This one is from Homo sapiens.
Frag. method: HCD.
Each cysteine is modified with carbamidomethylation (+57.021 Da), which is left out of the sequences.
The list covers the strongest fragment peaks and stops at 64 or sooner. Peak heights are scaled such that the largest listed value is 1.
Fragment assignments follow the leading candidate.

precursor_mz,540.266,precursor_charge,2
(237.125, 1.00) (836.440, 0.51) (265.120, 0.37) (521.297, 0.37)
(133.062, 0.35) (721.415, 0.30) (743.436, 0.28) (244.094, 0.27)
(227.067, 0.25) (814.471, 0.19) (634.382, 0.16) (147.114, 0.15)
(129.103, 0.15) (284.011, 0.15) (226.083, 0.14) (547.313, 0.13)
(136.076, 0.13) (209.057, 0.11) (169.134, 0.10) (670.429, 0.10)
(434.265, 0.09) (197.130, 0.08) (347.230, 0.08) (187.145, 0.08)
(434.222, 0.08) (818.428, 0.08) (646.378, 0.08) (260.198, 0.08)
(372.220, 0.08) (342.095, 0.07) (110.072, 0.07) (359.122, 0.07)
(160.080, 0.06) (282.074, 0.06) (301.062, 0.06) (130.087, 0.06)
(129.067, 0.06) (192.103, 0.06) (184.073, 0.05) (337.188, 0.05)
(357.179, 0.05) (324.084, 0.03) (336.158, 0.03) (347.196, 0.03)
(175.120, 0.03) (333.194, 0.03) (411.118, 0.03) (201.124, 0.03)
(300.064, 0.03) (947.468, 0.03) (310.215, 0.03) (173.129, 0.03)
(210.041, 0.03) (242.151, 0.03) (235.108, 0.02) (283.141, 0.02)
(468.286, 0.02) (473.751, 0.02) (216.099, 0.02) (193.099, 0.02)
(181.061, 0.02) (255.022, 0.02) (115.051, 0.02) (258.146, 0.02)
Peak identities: 147.11 y1, 260.20 y2, 347.23 y3, 434.27 y4, 521.30 y5, 634.38 y6, 721.42 y7, 836.44 y8, 244.09 b2, 359.12 b3, 129.10 y1-18, 130.09 y1-17, 818.43 y8-18, 947.47 y9-17, 473.75 y9-18(2+), 226.08 b2-18, 227.07 b2-17, 342.10 b3-17, 216.10 a2
Peptide matches:
1. DQDSLSSSLK	0.99
Calculated monoisotopic mass: 1078.5142 Da
Explained intensity: 40%
Bond coverage: 8 of 9
Neutral mass: 1078.517 Da